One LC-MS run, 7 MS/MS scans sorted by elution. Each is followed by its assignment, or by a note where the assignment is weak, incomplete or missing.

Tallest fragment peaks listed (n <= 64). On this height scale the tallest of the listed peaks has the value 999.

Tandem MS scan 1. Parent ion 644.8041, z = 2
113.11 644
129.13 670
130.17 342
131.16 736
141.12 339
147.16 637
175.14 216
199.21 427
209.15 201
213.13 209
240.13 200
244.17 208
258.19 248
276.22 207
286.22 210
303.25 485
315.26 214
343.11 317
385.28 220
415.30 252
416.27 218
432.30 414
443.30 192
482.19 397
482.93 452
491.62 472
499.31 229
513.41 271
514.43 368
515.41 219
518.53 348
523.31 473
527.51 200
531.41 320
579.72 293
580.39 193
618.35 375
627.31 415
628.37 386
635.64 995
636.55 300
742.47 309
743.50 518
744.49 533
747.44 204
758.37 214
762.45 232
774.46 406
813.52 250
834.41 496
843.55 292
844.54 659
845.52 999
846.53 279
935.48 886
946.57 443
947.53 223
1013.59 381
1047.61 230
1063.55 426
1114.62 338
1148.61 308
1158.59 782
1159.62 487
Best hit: (+57.02)-DAAEAESNISPK [0.25] / D(+57.02)AAEAESNISPK [0.05]
Identified fragments, assuming the first:
129.13 y_1-18
147.16 y_1
244.17 b_2 or y_2
315.26 b_3
523.31 y_10^2
635.64 prec-18^2
774.46 y_7
845.52 y_8
846.53 y_8 M+1

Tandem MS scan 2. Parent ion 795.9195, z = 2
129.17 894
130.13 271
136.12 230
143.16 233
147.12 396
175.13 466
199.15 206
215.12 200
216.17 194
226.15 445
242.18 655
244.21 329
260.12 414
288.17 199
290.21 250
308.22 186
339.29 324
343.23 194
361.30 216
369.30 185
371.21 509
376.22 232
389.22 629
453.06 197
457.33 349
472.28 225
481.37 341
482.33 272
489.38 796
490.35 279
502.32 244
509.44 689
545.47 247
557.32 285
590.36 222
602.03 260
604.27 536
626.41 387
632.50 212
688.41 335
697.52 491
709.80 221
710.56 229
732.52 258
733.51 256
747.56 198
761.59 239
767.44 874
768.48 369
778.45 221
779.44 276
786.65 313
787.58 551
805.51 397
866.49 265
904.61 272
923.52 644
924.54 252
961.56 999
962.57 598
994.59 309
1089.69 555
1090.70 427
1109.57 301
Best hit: (+57.02)-DSEIKGVSQTQTLK [0.80] / D(+57.02)SEIKGVSQTQTLK [0.05]
Identified fragments, assuming the first:
129.17 y_1-18
147.12 y_1
242.18 b_2-18 or y_2-18
260.12 b_2
343.23 y_3-18
361.30 y_3
371.21 b_3-18
389.22 b_3
453.06 y_8^2
472.28 y_4-17 or y_9-18^2
481.37 y_9^2
489.38 y_4
490.35 y_4 M+1
502.32 b_4
545.47 y_10^2
590.36 y_5
602.03 y_11^2
805.51 y_7
904.61 y_8
961.56 y_9
962.57 y_9 M+1
1089.69 y_10
1090.70 y_10 M+1

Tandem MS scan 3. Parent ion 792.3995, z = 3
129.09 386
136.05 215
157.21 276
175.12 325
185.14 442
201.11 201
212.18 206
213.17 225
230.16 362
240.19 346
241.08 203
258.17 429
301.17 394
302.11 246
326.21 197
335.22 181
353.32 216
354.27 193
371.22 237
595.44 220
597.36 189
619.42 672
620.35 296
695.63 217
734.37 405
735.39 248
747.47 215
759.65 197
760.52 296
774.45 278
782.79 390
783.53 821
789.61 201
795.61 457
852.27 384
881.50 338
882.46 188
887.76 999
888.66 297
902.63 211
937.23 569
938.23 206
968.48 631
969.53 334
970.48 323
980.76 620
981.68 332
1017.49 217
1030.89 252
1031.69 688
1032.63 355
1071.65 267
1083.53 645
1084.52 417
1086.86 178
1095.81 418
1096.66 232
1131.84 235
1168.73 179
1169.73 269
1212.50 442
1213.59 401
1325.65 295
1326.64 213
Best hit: LAETSVALAEAEKQADESERAR with an M+1 precursor [0.99]
Bond coverage: 11 of 21
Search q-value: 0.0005
Stretches of unproven order: L1-A2, A9-E10, A11-E12, K13-D16, E17-A21
Identified fragments:
157.21 a_2 or y_1-18
175.12 y_1
185.14 b_2
595.44 y_10^2
695.63 y_12^2
734.37 b_21^3
747.47 y_6
795.61 y_14^2
852.27 y_15^2
887.76 y_16^2
937.23 y_17^2
980.76 y_18^2
1030.89 y_19^2
1095.81 y_20^2

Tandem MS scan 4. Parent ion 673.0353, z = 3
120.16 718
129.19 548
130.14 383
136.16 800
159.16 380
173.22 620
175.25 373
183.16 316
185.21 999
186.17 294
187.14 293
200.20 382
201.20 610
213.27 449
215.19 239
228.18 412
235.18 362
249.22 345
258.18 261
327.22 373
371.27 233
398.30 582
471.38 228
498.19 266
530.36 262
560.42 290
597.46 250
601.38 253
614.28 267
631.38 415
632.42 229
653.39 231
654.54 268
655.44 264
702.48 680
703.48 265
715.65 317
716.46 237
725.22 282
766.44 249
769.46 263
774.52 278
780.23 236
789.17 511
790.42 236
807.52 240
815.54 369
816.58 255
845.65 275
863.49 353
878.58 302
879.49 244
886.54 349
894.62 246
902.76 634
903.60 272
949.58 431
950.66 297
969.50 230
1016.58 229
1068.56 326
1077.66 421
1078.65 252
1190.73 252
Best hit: VINLEQELQAANNKIYR with an M+1 precursor [0.99]
Bond coverage: 9 of 16
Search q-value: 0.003
Stretches of unproven order: V1-I2, E5-E7, N12-Y16
Identified fragments:
136.16 imm Y
175.25 y_1
185.21 a_2
213.27 b_2
327.22 b_3
653.39 b_12-18^2
774.52 b_14-18^2
789.17 y_13^2
807.52 y_6
845.65 y_14^2
878.58 y_7
902.76 y_15^2
949.58 y_8
950.66 y_8 M+1
1077.66 y_9
1078.65 y_9 M+1
1190.73 y_10

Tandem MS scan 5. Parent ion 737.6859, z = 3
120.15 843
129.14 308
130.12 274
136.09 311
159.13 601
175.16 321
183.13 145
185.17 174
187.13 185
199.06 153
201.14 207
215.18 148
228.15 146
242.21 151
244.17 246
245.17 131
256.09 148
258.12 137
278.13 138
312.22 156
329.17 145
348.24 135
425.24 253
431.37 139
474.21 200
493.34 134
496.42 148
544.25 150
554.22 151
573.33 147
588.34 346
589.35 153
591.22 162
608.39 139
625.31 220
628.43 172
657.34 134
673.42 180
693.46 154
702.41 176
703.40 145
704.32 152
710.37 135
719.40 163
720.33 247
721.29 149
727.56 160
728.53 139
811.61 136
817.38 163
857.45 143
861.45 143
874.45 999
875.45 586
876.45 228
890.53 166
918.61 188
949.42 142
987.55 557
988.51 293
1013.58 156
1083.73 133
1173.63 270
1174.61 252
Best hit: TGFGNLNGEFWLGNDYIHR with an M+1 precursor [0.98]
Bond coverage: 11 of 18
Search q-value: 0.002
Stretches of unproven order: T1-N7, G8-E9
Identified fragments:
120.15 imm F
136.09 imm Y
175.16 y_1
278.13 a_3
312.22 y_2
425.24 y_3
573.33 b_6-17
588.34 y_4
589.35 y_4 M+1
703.40 y_5
704.32 b_7
817.38 y_6
857.45 y_7-17
874.45 y_7
875.45 y_7 M+1
890.53 b_9
987.55 y_8
988.51 y_8 M+1
1173.63 y_9
1174.61 y_9 M+1

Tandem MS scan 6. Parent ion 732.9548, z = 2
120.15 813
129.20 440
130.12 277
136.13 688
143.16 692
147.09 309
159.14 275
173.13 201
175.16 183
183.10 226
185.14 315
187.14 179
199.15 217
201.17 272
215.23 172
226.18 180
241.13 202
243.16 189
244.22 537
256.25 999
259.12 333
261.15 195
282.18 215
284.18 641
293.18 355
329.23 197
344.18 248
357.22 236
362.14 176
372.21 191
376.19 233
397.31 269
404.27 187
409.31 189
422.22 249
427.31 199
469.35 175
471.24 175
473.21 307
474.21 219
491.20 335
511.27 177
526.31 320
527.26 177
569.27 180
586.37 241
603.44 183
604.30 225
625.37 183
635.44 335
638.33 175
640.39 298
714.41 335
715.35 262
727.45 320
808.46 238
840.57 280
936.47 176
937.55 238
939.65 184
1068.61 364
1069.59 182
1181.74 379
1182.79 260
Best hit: (+57.02)-LLIEVLSPVSLPK [0.60]
Identified fragments:
129.20 y_1-18
143.16 a_1
147.09 y_1
226.18 y_2-18
244.22 y_2
256.25 a_2
284.18 b_2
357.22 y_3
397.31 b_3
427.31 y_4-17
526.31 b_4
625.37 b_5
640.39 y_6
727.45 y_7
840.57 y_8
939.65 y_9
1068.61 y_10
1069.59 y_10 M+1
1181.74 y_11
1182.79 y_11 M+1

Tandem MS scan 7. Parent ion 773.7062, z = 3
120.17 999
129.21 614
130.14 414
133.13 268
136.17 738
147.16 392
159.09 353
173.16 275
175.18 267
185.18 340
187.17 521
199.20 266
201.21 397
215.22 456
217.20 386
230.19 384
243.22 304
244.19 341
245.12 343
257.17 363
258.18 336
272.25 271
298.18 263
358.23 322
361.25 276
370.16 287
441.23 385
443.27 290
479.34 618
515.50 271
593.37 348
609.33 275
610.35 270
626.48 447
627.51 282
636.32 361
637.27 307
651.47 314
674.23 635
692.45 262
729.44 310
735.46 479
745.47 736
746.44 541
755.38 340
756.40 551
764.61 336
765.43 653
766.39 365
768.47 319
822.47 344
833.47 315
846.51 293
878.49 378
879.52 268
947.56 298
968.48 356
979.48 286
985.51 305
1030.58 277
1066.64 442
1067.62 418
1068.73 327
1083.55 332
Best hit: FC(+57.02)QALEETC(+57.02)ISTIEAGFLTK with an M+1 precursor [0.90]
Bond coverage: 6 of 19
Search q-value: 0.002
Stretches of unproven order: F1-I10, S11-T12, A15-F17, L18-T19
Identified fragments:
120.17 imm F
147.16 y_1
361.25 y_3
636.32 y_6
765.43 y_7
766.39 y_7 M+1
878.49 y_8
879.52 y_8 M+1
979.48 b_8 or y_9
1066.64 y_10

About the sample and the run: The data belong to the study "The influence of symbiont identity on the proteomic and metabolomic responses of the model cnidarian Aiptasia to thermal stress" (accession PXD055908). The sample was sourced from Exaiptasia diaphana. Recorded for this sample: material: host tissue fraction (symbionts removed). Digestion of the proteins employed trypsin. Instrument and fragmentation method: Orbitrap Fusion Lumos, HCD. MS2 resolution: low (0.5 m/z tolerance).